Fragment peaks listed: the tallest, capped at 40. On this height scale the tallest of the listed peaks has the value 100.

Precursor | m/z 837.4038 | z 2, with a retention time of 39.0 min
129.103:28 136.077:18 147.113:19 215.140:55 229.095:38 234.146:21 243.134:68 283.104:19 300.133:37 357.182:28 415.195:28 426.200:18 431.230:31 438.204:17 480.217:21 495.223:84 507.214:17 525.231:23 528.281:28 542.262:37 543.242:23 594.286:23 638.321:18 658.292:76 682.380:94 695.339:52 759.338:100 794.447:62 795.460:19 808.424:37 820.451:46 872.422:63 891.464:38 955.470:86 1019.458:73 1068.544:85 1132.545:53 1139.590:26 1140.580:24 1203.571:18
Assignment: LENNALM(+15.99)LTYGGM(+15.99)SK, very high, 99%
Mods: oxidation on M7 and oxidation on M13
Chemical formula: C70H116N18O25S2
Matched intensity: 67%
From protein: Enoyl-[acyl-carrier-protein] reductase, mitochondrial (ETR1, P38071)
Position in protein: 274-288
Species: Saccharomyces cerevisiae
Neutral mass: 1672.793 Da
Stretches of unproven order: L1-E2, G12-M13
Matched peaks: 129.103 y1-H2O | 136.077 imm. Y | 147.113 y1 | 215.140 a2 | 229.095 internal NN | 234.146 y2 | 243.134 b2 | 300.133 internal NNA | 357.182 b3 | 431.230 y5-CH4SO | 438.204 y4 | 495.223 y5 | 525.231 b5-NH3 | 542.262 b5 | 594.286 y6-CH4SO | 638.321 b6-NH3 | 658.292 y6 | 695.339 y7-CH4SO | 759.338 y7 | 808.424 y8-CH4SO | 872.422 y8 | 1019.458 y9 | 1068.544 y10-CH4SO | 1132.545 y10 | 1203.571 y11

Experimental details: The origin of the sample is Saccharomyces cerevisiae. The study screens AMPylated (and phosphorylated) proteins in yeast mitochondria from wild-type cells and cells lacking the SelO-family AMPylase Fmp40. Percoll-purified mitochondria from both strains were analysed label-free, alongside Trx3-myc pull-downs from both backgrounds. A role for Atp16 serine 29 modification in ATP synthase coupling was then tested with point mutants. Experimental condition: material: mitochondria; genotype: wild type; method: Orbitrap Exploris 480, DDA positive mode. Digestion was done with trypsin. Fragmentation mode: HCD.